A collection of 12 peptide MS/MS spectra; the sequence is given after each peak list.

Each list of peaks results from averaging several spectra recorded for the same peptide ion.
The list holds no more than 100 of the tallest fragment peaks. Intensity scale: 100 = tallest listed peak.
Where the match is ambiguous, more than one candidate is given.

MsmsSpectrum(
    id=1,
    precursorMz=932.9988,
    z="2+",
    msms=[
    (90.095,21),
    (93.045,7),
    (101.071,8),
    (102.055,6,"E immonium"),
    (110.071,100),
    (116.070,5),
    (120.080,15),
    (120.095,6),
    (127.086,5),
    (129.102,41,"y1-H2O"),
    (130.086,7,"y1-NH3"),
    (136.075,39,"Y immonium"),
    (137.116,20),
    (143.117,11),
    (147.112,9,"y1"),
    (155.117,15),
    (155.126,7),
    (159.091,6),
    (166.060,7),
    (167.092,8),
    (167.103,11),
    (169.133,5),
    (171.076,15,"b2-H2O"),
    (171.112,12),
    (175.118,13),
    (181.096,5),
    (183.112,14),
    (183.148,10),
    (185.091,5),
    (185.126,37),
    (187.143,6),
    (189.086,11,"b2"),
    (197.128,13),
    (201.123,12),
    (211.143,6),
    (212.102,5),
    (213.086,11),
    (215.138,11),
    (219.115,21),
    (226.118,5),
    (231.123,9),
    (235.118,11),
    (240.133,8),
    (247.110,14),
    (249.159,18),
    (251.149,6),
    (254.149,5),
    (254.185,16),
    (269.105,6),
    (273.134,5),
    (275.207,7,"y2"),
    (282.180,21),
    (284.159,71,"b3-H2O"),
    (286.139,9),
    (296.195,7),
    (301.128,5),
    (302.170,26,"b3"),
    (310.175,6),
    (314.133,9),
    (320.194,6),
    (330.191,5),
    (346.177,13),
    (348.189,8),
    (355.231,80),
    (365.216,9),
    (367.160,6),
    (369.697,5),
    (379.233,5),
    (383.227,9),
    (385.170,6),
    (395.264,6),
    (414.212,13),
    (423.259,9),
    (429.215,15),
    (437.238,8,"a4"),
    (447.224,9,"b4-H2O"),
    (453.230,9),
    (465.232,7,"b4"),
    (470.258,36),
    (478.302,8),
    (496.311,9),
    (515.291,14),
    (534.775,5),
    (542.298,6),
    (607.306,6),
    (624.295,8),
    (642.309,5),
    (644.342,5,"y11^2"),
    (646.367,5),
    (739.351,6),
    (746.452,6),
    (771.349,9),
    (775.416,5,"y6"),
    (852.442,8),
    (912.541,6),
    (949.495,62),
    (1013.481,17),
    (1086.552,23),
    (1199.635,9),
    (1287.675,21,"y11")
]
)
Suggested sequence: STLYLPDTAKEELEKK - 0.99
Protein: Galactofuranose-binding protein YtfQ (ytfQ, P39325)
Location: 298-313

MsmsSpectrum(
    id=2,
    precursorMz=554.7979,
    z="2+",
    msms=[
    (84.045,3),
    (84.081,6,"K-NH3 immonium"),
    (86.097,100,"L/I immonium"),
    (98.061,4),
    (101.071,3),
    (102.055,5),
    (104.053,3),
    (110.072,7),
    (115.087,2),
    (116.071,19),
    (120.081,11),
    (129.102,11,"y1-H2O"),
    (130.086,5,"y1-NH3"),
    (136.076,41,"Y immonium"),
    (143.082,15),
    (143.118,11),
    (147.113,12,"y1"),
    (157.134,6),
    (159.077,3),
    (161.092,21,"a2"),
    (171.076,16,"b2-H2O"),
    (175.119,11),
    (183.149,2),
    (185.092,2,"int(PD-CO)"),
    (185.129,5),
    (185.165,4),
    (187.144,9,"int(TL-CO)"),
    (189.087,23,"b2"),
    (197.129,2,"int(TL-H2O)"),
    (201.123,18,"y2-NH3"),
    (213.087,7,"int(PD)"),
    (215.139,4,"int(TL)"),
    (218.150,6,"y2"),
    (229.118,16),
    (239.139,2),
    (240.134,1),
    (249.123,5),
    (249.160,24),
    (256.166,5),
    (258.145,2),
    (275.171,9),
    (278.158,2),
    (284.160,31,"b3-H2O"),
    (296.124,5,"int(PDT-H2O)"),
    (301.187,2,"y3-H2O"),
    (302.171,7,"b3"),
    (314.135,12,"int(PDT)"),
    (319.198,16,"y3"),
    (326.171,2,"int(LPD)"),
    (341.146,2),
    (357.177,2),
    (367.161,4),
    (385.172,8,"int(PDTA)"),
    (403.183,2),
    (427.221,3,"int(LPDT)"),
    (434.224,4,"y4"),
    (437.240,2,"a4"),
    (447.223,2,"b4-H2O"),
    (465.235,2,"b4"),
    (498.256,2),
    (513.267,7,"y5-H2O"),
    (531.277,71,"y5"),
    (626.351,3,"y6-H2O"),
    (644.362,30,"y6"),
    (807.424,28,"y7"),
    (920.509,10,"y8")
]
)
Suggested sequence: STLYLPDTAK - 0.99
Protein: Galactofuranose-binding protein YtfQ (ytfQ, P39325)
Location: 298-307

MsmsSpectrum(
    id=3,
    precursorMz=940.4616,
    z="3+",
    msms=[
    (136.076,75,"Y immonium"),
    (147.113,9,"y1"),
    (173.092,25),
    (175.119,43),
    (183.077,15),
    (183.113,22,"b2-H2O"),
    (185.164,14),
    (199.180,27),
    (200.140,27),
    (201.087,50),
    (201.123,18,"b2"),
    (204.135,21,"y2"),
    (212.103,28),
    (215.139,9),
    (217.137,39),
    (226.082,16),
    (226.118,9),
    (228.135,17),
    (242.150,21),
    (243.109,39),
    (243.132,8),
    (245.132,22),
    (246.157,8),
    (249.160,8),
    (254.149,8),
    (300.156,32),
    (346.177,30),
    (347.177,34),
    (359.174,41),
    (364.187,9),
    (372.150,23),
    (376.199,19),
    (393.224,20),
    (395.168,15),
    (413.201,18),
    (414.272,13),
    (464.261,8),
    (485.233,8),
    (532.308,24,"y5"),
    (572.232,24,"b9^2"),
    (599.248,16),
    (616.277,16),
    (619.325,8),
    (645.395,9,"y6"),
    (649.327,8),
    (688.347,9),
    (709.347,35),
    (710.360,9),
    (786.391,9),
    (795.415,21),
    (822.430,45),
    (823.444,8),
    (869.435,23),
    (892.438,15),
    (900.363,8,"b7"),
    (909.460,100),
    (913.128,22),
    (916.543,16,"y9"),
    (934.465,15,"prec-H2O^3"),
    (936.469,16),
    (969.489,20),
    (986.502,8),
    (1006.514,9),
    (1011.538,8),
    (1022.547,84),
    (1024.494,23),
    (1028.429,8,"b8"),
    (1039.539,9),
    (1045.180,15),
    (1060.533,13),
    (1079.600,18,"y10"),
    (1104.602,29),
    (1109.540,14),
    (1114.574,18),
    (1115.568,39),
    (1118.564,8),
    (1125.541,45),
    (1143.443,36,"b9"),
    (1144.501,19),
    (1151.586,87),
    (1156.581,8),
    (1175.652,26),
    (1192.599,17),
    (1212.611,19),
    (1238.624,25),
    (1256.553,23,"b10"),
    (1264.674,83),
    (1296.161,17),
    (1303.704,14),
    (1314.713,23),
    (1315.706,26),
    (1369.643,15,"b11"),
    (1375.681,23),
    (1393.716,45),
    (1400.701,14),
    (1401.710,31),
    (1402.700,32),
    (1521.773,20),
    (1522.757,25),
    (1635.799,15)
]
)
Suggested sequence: TVHC[Carbamidomethyl]C[Carbamidomethyl]ELQDILQN[Deamidated]QYSALITNIGK - 0.98
Protein: Hydrogenase-2 large chain (hybC, P0ACE0)
Location: 429-452

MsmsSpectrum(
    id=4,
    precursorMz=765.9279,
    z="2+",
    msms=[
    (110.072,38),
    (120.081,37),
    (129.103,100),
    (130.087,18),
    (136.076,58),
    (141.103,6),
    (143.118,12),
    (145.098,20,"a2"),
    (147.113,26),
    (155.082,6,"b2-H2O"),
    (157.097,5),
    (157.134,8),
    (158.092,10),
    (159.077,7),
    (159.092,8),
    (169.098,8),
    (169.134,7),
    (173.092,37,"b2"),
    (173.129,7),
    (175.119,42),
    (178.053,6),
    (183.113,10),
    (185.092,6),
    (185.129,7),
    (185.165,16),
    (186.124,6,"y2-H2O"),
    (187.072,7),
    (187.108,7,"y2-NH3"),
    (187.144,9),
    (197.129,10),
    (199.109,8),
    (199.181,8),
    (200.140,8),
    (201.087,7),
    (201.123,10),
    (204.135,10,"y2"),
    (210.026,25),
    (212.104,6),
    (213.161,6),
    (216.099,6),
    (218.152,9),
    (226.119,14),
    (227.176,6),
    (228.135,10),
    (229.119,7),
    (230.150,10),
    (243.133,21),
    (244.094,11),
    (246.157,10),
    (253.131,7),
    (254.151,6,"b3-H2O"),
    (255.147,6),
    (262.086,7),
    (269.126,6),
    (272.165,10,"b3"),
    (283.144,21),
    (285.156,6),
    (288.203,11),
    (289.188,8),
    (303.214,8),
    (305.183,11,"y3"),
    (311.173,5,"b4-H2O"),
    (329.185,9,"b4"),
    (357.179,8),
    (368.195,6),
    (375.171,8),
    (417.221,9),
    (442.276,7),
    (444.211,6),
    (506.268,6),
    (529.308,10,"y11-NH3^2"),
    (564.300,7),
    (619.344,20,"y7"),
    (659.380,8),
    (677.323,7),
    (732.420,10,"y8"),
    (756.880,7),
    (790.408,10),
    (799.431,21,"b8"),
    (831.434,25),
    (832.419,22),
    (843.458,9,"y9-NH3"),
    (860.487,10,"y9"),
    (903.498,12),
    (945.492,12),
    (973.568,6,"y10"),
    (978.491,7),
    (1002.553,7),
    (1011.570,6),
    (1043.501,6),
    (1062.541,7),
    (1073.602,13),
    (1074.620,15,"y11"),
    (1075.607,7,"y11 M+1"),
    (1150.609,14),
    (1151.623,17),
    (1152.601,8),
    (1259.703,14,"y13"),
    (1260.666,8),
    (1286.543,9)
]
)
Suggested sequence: TAVGQTIQIGSGITKG - 0.99
Protein: Cell division protein FtsZ (ftsZ, P0A9A6)
Location: 52-67

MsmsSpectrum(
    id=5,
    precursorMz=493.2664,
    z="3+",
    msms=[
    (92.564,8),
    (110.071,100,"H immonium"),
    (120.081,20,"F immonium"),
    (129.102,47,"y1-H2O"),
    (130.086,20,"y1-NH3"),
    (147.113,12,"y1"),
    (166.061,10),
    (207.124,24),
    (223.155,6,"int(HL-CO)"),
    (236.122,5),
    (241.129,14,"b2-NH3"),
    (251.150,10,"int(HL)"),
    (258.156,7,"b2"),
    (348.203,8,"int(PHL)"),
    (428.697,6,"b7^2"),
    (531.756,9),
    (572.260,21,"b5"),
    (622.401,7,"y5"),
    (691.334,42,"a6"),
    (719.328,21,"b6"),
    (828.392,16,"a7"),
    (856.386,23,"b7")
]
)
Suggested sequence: TRPCNFHPHLKK - 0.90
Protein: Molybdenum cofactor biosynthesis protein B (moaB, P0AEZ9)
Location: 159-170

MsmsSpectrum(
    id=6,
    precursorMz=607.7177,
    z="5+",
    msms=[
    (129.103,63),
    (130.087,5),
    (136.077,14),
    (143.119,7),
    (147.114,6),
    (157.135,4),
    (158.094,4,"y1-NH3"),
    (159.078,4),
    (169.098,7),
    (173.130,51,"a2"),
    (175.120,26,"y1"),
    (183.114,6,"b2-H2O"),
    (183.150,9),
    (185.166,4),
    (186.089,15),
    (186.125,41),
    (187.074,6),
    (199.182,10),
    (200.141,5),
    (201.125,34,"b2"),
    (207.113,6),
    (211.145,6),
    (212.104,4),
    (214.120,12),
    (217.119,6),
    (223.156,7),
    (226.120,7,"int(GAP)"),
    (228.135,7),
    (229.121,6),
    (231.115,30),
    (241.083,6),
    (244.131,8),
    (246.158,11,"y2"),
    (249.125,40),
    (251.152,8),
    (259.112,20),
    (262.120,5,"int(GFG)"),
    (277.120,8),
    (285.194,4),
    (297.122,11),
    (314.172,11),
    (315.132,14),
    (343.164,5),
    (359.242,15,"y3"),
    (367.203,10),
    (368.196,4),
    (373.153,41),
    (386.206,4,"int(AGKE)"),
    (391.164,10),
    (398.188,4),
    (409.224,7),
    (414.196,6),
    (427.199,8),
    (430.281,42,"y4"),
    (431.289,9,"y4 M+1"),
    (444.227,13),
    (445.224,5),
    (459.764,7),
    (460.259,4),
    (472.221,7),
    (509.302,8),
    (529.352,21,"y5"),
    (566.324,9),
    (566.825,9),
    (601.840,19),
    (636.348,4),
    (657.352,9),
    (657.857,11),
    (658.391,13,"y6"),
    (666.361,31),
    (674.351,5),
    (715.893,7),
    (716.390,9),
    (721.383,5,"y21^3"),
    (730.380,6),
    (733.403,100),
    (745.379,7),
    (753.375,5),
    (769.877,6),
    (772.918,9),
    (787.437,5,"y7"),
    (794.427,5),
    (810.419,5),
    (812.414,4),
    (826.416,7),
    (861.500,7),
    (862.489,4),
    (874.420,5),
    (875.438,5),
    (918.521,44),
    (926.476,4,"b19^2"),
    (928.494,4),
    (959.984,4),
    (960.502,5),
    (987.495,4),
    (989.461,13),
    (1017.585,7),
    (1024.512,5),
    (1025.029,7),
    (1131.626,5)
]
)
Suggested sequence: TVIGFGSPNKAGKEEAHGAPLGEEEVALAR - 0.90
Protein: Transketolase 2 (tktB, P33570)
Location: 244-273

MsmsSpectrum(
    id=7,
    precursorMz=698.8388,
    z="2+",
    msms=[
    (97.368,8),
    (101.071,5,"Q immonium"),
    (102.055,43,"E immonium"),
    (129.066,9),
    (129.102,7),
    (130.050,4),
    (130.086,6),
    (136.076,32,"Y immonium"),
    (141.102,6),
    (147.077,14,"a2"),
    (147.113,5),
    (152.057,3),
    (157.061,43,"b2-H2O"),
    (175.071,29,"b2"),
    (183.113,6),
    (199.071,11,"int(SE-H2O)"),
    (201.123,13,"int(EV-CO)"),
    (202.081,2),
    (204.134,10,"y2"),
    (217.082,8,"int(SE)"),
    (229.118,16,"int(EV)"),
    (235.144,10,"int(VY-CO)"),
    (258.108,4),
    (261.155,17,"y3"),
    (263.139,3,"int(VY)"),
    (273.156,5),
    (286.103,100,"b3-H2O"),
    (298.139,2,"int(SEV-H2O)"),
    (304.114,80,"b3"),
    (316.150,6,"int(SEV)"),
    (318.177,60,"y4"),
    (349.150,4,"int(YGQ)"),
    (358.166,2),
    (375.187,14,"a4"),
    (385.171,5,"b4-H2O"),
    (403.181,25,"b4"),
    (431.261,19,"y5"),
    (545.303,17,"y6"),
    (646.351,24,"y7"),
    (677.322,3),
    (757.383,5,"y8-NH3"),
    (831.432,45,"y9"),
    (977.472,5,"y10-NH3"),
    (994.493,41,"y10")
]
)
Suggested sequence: SSEVYGQTNIGGKG - 0.99
Protein: Glycerol kinase (glpK, P0A6F3)
Location: 221-234

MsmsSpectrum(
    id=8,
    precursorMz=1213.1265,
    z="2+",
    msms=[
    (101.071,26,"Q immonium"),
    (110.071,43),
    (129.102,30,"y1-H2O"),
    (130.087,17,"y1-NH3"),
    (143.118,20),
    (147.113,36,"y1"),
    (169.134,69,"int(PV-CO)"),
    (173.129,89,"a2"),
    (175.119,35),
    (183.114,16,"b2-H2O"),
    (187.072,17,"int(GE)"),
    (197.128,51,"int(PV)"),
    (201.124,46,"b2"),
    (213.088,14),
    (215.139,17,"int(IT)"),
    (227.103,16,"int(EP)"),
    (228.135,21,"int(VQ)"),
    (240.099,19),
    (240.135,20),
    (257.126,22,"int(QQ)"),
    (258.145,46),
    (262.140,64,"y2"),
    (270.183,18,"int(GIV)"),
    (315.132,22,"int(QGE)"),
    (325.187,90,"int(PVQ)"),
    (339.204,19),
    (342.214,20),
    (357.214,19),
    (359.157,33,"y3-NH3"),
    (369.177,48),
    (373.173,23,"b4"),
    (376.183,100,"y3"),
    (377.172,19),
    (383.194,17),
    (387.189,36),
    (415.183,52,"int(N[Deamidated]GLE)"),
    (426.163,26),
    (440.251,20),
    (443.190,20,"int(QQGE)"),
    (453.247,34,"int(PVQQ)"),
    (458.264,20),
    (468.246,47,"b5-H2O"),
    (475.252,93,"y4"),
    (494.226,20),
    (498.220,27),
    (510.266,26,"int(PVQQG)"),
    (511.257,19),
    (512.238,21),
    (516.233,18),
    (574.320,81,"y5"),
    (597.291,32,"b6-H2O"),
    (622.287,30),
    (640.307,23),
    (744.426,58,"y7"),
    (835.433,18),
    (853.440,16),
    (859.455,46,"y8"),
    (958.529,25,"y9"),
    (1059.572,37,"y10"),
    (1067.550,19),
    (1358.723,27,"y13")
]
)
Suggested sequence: TVN[Deamidated]GLEPVQQGEITVDGIVVNDK - 0.99
Protein: Glutamate/aspartate import ATP-binding protein GltL (gltL, P0AAG3)
Location: 46-68

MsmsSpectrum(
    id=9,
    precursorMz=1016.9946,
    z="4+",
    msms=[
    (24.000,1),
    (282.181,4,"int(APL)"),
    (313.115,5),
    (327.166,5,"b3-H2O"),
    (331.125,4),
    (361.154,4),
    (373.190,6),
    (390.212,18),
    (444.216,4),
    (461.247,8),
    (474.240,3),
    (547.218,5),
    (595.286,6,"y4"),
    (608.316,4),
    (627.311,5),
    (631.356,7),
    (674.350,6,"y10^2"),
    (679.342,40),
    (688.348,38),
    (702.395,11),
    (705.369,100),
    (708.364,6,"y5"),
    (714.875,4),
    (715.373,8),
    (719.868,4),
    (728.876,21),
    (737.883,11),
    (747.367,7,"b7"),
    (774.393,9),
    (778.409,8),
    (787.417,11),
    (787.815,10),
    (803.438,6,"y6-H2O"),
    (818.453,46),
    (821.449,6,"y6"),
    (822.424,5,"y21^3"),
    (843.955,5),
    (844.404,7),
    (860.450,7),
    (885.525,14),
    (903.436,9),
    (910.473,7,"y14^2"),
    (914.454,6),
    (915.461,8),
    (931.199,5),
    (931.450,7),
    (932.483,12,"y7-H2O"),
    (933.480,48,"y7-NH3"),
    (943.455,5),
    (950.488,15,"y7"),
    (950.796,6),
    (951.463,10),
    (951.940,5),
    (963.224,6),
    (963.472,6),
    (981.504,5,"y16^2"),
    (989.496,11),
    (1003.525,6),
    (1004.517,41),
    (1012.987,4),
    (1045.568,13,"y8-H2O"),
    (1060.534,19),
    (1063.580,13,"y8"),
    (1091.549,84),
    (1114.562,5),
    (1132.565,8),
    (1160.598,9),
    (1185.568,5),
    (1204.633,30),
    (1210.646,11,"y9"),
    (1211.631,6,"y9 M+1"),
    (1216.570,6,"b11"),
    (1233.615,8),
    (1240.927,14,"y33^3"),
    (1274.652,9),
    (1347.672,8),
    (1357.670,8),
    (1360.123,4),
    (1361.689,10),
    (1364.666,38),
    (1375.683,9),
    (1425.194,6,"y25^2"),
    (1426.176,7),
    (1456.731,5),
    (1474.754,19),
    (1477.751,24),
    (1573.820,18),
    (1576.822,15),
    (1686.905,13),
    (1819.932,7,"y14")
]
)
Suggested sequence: TDKPAFSFQGHPEASPGPHDAAPLFDHFIELIEQYR - 0.90
Protein: Carbamoyl phosphate synthase small chain (carA, P0A6F1)
Location: 343-378

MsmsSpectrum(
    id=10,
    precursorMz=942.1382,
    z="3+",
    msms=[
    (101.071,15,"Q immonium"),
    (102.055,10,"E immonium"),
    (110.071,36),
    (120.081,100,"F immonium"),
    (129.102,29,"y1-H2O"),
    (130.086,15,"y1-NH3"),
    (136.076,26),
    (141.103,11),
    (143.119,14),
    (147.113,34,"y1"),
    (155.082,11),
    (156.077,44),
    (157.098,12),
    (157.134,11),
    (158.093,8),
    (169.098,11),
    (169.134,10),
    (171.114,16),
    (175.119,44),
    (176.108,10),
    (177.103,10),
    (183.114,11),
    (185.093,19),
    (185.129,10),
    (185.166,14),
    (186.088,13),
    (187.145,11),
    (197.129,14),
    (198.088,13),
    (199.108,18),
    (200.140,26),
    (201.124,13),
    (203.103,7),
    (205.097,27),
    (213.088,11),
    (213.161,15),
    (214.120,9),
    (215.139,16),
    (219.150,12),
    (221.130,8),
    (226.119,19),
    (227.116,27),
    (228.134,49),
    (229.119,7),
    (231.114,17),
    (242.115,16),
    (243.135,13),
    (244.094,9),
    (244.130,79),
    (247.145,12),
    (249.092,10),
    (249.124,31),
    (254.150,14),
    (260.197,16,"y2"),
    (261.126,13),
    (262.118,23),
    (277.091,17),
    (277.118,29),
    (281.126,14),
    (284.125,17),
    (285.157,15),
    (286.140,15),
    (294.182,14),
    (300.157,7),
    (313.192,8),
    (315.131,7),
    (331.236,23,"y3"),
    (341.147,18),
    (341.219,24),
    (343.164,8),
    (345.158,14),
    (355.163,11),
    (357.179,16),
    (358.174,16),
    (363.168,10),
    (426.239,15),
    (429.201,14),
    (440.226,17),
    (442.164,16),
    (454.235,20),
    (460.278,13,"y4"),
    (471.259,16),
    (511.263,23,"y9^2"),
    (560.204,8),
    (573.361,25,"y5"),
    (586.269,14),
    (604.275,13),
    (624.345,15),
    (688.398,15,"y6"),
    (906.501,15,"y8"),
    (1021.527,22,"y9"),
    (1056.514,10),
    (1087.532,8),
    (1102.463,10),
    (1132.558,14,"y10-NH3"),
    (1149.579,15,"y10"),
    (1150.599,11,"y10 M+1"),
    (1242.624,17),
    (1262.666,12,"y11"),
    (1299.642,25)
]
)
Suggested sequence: TSQLGQAAPSFGGTTGTLQDAFDLEALK - 0.90
Protein: Aspartate-semialdehyde dehydrogenase (asd, P0A9Q9)
Location: 37-64

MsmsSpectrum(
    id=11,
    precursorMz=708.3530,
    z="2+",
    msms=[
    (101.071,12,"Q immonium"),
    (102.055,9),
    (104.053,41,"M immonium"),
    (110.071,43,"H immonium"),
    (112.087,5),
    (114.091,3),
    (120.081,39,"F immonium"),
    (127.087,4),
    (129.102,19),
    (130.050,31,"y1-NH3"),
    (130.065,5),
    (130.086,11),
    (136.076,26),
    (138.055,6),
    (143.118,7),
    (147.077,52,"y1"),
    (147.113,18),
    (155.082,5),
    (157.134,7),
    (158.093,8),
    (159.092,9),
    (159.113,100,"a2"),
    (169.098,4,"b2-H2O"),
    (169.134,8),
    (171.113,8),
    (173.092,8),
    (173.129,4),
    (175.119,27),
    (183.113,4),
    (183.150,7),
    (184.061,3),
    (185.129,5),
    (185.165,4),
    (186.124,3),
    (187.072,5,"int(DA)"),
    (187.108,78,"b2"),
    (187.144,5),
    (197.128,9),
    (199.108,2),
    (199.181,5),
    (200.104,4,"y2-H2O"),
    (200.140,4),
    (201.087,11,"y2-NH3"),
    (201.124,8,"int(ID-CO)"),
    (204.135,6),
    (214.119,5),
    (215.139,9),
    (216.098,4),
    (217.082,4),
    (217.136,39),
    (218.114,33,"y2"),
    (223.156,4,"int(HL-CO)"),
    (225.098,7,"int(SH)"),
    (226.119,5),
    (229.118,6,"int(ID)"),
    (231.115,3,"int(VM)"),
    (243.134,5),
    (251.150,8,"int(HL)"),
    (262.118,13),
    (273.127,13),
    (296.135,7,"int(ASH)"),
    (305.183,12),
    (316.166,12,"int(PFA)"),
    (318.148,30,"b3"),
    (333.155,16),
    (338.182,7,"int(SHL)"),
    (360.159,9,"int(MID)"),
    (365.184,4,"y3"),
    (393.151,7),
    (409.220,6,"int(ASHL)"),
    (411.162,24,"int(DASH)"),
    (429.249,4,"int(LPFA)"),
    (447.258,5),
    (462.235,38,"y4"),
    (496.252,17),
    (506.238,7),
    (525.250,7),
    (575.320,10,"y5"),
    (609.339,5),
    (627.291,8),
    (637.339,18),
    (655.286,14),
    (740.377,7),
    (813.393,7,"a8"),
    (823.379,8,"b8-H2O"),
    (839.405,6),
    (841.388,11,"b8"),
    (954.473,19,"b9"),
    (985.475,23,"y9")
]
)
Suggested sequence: SVMIDASHLPFAQ - 0.99
Protein: D-tagatose-1,6-bisphosphate aldolase subunit GatY (gatY, P0C8J6)
Location: 100-112

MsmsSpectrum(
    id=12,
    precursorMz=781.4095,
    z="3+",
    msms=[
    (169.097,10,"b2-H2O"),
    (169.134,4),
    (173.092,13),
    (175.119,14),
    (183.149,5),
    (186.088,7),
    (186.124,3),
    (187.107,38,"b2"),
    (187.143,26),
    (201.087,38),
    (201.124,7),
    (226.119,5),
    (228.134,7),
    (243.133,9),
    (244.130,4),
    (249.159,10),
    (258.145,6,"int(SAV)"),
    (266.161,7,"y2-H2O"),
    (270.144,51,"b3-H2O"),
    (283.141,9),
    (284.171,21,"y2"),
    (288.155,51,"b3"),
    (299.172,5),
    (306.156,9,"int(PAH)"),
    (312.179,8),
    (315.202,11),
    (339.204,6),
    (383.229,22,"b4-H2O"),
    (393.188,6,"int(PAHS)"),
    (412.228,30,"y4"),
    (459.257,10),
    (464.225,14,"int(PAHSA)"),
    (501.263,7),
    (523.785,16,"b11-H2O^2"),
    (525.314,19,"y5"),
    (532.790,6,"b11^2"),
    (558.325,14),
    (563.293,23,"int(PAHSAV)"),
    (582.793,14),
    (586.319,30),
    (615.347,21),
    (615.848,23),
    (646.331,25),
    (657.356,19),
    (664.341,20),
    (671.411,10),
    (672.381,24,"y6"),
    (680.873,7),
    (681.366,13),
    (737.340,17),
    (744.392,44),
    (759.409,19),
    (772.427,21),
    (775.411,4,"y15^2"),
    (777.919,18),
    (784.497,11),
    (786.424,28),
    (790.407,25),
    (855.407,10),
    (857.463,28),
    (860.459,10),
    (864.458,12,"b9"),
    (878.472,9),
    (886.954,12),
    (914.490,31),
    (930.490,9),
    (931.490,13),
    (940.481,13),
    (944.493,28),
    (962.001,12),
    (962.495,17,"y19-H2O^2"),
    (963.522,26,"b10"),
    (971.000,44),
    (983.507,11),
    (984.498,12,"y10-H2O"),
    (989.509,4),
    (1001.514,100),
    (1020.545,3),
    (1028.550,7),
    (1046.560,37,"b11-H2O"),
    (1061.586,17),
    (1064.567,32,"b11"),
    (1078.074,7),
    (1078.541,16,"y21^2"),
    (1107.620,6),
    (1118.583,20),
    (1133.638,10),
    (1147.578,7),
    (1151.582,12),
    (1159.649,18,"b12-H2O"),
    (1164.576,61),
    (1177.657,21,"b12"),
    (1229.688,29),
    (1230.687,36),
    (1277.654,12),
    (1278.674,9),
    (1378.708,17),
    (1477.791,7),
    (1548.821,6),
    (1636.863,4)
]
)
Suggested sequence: SVTIPAHSAVTLYGSAN[Deamidated]FLGAHK - 0.99
Protein: Uncharacterized protein YcfL (ycfL, P75946)
Location: 96-118

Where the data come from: The sample was taken from Escherichia coli. Ion dissociation was performed by HCD.